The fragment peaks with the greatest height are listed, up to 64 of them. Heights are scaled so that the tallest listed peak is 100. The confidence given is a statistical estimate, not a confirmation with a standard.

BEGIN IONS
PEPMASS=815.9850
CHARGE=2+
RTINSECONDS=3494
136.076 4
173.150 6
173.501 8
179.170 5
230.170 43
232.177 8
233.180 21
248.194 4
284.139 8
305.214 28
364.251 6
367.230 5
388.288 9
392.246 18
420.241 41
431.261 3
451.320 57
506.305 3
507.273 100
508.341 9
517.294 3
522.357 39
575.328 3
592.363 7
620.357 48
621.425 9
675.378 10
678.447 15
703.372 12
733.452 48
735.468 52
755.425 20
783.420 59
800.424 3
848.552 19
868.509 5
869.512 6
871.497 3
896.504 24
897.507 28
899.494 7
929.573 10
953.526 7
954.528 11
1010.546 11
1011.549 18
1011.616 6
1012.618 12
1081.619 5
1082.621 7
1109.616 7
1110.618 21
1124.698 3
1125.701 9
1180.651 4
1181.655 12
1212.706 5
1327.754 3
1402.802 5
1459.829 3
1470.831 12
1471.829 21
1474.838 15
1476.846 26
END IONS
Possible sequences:
#1 (tmtpro)-SDLYIGGVAK(tmtpro) (prob. 99%)
Theoretical neutral mass: 1629.9587 Da | Precursor error: -2.0 ppm | Share of listed intensity explained: 54% | Bond coverage: 9 of 9 | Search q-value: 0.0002
Peak labels:
451.320	y1
522.357	y2
621.425	y3
678.447	y4
735.468	y5
848.552	y6
1011.616	y7
1124.698	y8
392.246	b1
507.273	b2
620.357	b3
783.420	b4
896.504	b5
953.526	b6
1010.546	b7
1109.616	b8
1180.651	b9
364.251	a1
592.363	a3
755.425	a4
868.509	a5
1081.619	a8
136.076	immonium Y
305.214	tag ion
869.512	a5 M+1

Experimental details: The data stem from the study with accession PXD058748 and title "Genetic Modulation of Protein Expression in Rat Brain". Organism(s): Rattus norvegicus. The sample: material: whole brain. The digestion used trypsin. Acquisition: HCD on Orbitrap Fusion.